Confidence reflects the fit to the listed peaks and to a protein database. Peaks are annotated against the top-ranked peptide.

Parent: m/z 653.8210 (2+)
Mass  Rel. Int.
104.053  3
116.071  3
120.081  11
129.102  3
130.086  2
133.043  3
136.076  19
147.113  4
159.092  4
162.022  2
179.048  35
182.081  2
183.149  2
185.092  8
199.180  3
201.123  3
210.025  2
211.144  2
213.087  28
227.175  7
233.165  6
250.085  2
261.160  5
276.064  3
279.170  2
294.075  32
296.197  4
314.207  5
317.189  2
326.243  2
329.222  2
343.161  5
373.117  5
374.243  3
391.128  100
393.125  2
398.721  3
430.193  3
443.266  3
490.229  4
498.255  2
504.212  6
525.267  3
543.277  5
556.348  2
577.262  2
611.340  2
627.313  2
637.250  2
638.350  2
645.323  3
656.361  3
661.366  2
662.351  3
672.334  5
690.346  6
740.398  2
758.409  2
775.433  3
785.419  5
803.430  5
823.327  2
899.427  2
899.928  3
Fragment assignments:
391.128 → y3
179.048 → y1
294.075 → y2
213.087 → internal PD
120.081 → F immonium
185.092 → internal PD-CO
227.175 → internal LL
690.346 → b7
233.165 → a2
504.212 → y4
803.430 → b8
373.117 → y3-H2O
261.160 → b2
343.161 → internal LGGD
785.419 → b8-H2O
672.334 → b7-H2O
314.207 → internal SLL
490.229 → b5
296.197 → internal SLL-H2O
201.123 → internal SL
276.064 → y2-H2O
775.433 → a8
199.180 → internal LL-CO
662.351 → a7
133.043 → C(cam) immonium
183.149 → internal IP-CO
577.262 → b6
211.144 → internal IP
Best candidate: FLGGDSLLIPDC[Carbamidomethyl], 99%
PTMs: carbamidomethylation on C12; Chemical formula: C58H91N13O19S; Theoretical neutral mass: 1305.6275 Da; Matched intensity: 74%; Bonds covered: 8 of 11; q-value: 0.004; From protein: GST C-terminal domain-containing protein (PLOB_00032345, A0ABN8NYY7); Organism: Porites lobata; Measured neutral mass: 1305.627 Da; Specificity: one end was not made by the enzyme

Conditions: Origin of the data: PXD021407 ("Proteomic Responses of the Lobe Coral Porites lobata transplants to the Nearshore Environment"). The sample was obtained from Porites lobata. Coral host S9 fraction in 6 M urea, centrifuged to remove zooxanthellae; reduced, alkylated, trypsin-digested; nanoLC C18 (5-35% acetonitrile, 90 min) on Q Exactive, top-20 DDA, triplicate injections, QC every 5th injection. Conditions of this sample: material: coral fragment; extract: host S9 post-mitochondrial protein fraction, tryptic digest. The digestion used trypsin. How were the spectra acquired? On Q Exactive, using HCD.